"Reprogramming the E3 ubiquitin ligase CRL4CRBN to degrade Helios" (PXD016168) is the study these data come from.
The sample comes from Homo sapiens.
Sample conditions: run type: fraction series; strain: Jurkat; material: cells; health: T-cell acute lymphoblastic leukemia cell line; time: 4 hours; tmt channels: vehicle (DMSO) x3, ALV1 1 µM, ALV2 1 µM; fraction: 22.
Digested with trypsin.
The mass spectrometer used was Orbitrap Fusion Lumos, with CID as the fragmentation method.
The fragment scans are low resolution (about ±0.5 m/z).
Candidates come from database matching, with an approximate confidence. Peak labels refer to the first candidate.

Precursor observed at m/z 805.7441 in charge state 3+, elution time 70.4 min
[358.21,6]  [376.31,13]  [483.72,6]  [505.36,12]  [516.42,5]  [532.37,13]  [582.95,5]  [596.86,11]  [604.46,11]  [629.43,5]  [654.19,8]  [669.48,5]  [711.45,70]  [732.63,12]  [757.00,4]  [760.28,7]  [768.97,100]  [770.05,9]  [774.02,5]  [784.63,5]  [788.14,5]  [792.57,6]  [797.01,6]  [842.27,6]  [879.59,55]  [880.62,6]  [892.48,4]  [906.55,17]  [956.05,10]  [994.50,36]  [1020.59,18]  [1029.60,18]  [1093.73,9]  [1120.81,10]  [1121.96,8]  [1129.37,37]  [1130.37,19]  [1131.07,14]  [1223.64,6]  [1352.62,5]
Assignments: 376.31 is y(1) +K[TMT6plex] | 505.36 is y(2) +E | 604.46 is y(3) +V | 732.63 is y(4) +Q | 879.59 is y(5) +F | 994.50 is y(6) +D | 1223.64 is y(8) +ND | 1352.62 is y(9) +E | 1029.60 is y(15)++ | 516.42 is b(3) +[TMT6plex]-QAS | 629.43 is b(4) +I | 792.57 is b(5) +Y | 532.37 is b(7)++ +RD | 596.86 is b(8)++ +E | 711.45 is b(10)++ +ND | 768.97 is b(11)++ +D | 906.55 is b(13)++ +FQ | 956.05 is b(14)++ +V | 1020.59 is b(15)++ or y(15)-H2O++ | 880.62 is y(5) 13C
Peptide: [TMT6plex]-QASIYRDENDDFQVEK[TMT6plex]
P(correct): 99%
Modifications: a TMT 6/10/11-plex tag on the N-terminus and a TMT 6/10/11-plex tag on K16
Bond coverage: 12 of 15
Protein: Fanconi anemia group J protein (BRIP1, Q9BX63)
Protein positions: 143-158
Organism: Homo sapiens
Precursor neutral mass: 2414.210 Da